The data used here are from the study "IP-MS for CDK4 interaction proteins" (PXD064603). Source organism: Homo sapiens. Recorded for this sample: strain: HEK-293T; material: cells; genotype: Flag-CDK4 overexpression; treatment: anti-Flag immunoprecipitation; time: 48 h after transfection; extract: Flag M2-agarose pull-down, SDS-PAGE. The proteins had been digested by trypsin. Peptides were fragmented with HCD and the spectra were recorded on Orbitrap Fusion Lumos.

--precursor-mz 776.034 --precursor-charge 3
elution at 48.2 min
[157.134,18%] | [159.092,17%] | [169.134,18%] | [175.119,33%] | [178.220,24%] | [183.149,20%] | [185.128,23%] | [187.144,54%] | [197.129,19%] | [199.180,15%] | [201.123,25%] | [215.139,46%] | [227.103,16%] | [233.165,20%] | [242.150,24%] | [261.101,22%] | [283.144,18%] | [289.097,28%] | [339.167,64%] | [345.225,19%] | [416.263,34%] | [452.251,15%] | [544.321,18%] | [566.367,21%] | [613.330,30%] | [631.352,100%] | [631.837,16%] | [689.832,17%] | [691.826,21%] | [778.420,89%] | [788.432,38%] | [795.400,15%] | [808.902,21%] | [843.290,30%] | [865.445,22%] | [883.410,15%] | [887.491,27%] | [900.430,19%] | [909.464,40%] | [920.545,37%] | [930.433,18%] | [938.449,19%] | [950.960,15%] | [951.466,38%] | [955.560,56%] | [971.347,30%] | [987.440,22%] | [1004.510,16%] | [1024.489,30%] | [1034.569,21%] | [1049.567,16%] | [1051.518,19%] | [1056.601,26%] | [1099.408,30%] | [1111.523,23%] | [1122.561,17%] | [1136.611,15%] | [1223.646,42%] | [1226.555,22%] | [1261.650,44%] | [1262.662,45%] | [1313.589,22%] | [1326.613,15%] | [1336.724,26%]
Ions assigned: 157.134 [a2], 175.119 [y1], 185.128 [b2], 242.150 [int AGL], 345.225 [y3], 416.263 [y4], 544.321 [y5], 631.352 [y6], 778.420 [y7], 883.410 [b8-NH3], 900.430 [b8], 909.464 [y8], 1024.489 [y9], 1111.523 [y10], 1226.555 [y11], 1313.589 [y12]
Hits:
#1 AILQENGC[+71.0371]LSDSDMFSQAGLR 70%